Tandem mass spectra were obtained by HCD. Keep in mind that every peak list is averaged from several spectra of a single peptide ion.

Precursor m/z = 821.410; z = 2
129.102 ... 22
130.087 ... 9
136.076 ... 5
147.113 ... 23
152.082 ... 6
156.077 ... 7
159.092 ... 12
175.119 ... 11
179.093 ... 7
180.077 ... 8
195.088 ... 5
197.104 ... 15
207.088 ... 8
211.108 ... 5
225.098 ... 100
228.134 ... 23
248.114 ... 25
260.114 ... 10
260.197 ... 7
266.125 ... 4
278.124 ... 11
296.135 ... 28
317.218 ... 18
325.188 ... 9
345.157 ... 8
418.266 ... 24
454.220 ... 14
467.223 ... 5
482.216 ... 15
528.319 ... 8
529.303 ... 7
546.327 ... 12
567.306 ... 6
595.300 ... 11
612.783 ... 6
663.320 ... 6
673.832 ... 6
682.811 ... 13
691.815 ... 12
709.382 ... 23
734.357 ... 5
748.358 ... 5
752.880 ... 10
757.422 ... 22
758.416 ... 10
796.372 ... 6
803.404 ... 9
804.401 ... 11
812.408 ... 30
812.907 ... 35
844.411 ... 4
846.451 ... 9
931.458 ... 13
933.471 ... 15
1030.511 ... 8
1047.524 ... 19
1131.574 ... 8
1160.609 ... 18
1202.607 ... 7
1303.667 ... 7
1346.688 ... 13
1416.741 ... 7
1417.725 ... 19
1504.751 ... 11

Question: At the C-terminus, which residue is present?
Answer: K = lysine.

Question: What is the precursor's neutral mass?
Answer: Subtract 1.00728 from the m/z and multiply the result by 2: 1640.805 Da.

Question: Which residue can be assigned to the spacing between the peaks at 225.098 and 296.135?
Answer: The peaks are 71.037 apart, matching alanine (A) with residue mass 71.037.

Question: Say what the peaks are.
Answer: 129.102 = y1-H2O | 130.087 = y1-NH3 | 136.076 = Y immonium | 147.113 = y1 | 159.092 = W immonium | 197.104 = a2 | 207.088 = b2-H2O | 225.098 = b2 | 228.134 = internal-LN | 260.197 = y2 | 278.124 = b3-H2O | 296.135 = b3 | 317.218 = y3 | 345.157 = internal-SAW | 418.266 = y4 | 454.220 = a4 | 467.223 = b8²⁺ | 482.216 = b4 | 528.319 = y5-H2O | 529.303 = y5-NH3 | 546.327 = y5 | 567.306 = a5 | 595.300 = b5 | 612.783 = b10²⁺ | 682.811 = b12-H2O²⁺ | 691.815 = b12²⁺ | 709.382 = y6 | 748.358 = b13²⁺ | 752.880 = y13²⁺ | 796.372 = b7 | 812.408 = p-H2O²⁺ | 812.907 = p-NH3²⁺ | 846.451 = y7 | 933.471 = y8 | 1047.524 = y9 | 1160.609 = y10 | 1346.688 = y11 | 1417.725 = y12 | 1504.751 = y13

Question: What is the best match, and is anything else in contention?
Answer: HSAWLNSHYQTGLK (firm)

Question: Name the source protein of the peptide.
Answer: Magnesium-transporting ATPase, P-type 1 (mgtA, P0ABB8), residues 401 to 414.

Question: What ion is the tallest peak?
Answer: mz=225.098; ion=b2; description=the first 2 residues (HS), charge 1+